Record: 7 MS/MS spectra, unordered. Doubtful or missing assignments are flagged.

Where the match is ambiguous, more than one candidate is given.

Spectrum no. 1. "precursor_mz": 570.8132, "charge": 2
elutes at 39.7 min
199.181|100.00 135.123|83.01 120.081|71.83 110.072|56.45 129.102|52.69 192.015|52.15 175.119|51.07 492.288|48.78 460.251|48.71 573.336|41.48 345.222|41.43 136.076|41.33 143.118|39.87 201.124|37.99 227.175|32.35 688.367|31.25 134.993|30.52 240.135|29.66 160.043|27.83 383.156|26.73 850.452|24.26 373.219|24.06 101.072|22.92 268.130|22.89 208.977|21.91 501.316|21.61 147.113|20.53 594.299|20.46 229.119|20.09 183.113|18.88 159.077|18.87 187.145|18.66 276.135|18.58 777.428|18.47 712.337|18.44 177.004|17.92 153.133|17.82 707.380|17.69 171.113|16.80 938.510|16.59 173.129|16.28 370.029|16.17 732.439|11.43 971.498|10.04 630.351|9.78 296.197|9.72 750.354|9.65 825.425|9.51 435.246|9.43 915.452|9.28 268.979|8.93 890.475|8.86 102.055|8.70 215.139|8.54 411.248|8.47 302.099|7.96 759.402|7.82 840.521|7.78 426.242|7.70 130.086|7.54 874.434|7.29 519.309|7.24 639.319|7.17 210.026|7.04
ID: LIFQM[Oxidation]PQNK[Label:13C(6)] (0.70)
Neutral mass: 1139.612 Da
Fragment annotation: imm Q (101.072) | imm F (120.081) | y(1)-H2O (135.123) | y(1) (153.133) | a(2) (199.181) | b(2) (227.175) | y(4) (492.288) | y(5) (639.319) | y(6)-NH3 (750.354) | y(7)-CH4SO (850.452) | b(7) (874.434)

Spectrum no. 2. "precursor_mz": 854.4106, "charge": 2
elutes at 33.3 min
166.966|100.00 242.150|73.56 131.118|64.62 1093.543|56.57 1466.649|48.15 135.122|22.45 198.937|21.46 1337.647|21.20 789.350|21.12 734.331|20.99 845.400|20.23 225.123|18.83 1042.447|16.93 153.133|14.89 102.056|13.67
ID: LQEEDGGK[Label:13C(6)]EEEASFK[Label:13C(6)] (0.90)
Molecular formula: C59[13C]12H110N18O30
Share of listed intensity explained: 58%
Neutral mass: 1706.807 Da
Fragment annotation: imm E (102.056) | y(1)-H2O (135.122) | y(1) (153.133) | b(2)-NH3 (225.123) | b(2) (242.150) | y(14)-NH3++ (789.350) | y(7) (845.400) | y(10) (1093.543) | y(12) (1337.647) | y(13) (1466.649)

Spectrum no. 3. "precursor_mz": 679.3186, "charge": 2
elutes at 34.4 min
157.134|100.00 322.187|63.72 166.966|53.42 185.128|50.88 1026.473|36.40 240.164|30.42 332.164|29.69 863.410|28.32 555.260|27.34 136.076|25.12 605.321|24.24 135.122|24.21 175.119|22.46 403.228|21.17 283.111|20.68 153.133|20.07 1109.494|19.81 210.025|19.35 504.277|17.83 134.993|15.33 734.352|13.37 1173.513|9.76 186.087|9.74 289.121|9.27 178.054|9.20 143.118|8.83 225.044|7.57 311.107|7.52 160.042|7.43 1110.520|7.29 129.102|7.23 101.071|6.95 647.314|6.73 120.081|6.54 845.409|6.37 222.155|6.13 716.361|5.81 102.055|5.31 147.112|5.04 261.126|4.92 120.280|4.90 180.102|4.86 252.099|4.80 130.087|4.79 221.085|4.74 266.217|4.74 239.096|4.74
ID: AIM[Oxidation]YEETTYSK[Label:13C(6)] (0.99)
Molecular formula: C53[13C]6H90N12O22S
Share of listed intensity explained: 57%
Protein: DNA mismatch repair protein Msh6 (Msh6, P54276)
Neutral mass: 1356.623 Da
Fragment annotation: imm E (102.055) | y(1)-H2O (135.122) | imm Y (136.076) | y(1) (153.133) | a(2) (157.134) | b(2) (185.128) | y(2)-H2O (222.155) | y(2) (240.164) | IM[Oxidation] internal (261.126) | M[Oxidation]Y-CO internal (283.111) | M[Oxidation]Y internal (311.107) | b(3) (332.164) | y(3) (403.228) | y(4) (504.277) | y(5) (605.321) | p-CH4SO++ (647.314) | y(6)-H2O (716.361) | y(7) (863.410) | y(8) (1026.473) | y(9) (1173.513)

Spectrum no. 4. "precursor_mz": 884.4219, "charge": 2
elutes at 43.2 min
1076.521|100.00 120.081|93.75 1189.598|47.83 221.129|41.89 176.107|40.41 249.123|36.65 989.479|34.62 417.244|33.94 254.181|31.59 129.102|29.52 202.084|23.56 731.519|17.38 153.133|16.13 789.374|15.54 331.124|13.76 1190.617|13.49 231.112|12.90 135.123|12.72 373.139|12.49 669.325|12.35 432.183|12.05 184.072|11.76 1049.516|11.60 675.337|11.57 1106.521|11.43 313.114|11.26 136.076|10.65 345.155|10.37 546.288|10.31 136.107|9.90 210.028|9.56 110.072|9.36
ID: FTNSELSSLNEEYTK[Label:13C(6)] (0.99)
Molecular formula: C70[13C]6H116N18O30
Share of listed intensity explained: 78%
Protein: DNA mismatch repair protein Msh2 (Msh2, P43247)
Neutral mass: 1766.829 Da
Fragment annotation: imm F (120.081) | y(1)-H2O (135.123) | imm Y (136.076) | y(1)-NH3 (136.107) | y(1) (153.133) | NS-H2O internal (184.072) | NS internal (202.084) | a(2) (221.129) | b(2)-H2O (231.112) | b(2) (249.123) | y(2) (254.181) | NSE-H2O internal (313.114) | NSE internal (331.124) | b(3)-H2O (345.155) | y(3) (417.244) | b(4)-H2O (432.183) | y(4) (546.288) | y(5) (675.337) | y(6) (789.374) | y(8) (989.479) | y(9) (1076.521) | y(10) (1189.598)

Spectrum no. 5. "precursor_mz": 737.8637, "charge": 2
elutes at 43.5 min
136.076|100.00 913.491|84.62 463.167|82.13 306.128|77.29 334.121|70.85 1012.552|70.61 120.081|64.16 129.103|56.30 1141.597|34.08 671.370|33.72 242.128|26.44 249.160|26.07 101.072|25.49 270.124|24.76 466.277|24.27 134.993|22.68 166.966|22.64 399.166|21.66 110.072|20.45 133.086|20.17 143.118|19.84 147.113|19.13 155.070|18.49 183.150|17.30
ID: M[Oxidation]WEVLESTTQTK[Label:13C(6)] (0.80)
Neutral mass: 1473.713 Da
Fragment annotation: imm Q (101.072) | b(2)-CH4SO (270.124) | a(2) (306.128) | b(2) (334.121) | b(3)-CH4SO (399.166) | b(3) (463.167) | y(6) (671.370) | y(8) (913.491) | y(9) (1012.552) | y(10) (1141.597)

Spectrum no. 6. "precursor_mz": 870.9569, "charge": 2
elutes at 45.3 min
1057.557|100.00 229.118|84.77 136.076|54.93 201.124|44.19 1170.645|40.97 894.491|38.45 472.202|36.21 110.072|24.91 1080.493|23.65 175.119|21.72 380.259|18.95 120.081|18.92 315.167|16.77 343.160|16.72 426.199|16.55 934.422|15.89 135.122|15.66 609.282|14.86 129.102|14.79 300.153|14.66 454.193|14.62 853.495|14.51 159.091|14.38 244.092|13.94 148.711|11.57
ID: VEAGDVIYIEANSGAVK[Label:13C(6)] (0.90)
Molecular formula: C70[13C]6H123N19O27
Share of listed intensity explained: 73%
Protein: RuvB-like 1 (Ruvbl1, P60122)
Neutral mass: 1739.899 Da
Fragment annotation: y(1)-H2O (135.122) | imm Y (136.076) | a(2) (201.124) | b(2) (229.118) | AGD internal (244.092) | b(3) (300.153) | SGAV internal (315.167) | AGDV internal (343.160) | y(4) (380.259) | b(5)-H2O (454.193) | b(5) (472.202) | y(9) (894.491) | y(10) (1057.557) | y(11) (1170.645)

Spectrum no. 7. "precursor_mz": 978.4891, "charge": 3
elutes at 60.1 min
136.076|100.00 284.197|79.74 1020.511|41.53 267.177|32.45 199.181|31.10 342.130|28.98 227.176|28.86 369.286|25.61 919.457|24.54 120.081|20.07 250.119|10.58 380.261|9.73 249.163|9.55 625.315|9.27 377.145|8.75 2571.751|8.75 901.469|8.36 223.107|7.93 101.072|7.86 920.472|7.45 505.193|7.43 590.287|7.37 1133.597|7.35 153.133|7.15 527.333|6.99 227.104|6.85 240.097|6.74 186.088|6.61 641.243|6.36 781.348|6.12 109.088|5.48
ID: LLGLPEDYLYGQSTSYLTYNDFINK[Label:13C(6)] (0.90)
Molecular formula: C130[13C]6H199N29O43
Share of listed intensity explained: 81%
Protein: DNA topoisomerase 2-alpha (Top2a, Q01320)
Neutral mass: 2932.445 Da
Fragment annotation: imm Q (101.072) | imm F (120.081) | imm Y (136.076) | y(1) (153.133) | GQ internal (186.088) | a(2) (199.181) | PE internal (227.104) | b(2) (227.176) | y(2) (267.177) | b(3) (284.197) | PED internal (342.130) | NDF internal (377.145) | y(3) (380.261) | PEDY internal (505.193) | y(4) (527.333) | b(8) (901.469) | y(7) (919.457) | y(8) (1020.511) | y(9) (1133.597)

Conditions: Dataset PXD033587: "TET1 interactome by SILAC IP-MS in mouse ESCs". The sample was prepared from Mus musculus. Sample details: material: embryonic stem cells; silac mix: Tet1 FLAG IP (light) vs empty vector IP (heavy). Enzyme: trypsin. Instrument and fragmentation method: LTQ Orbitrap Velos, HCD.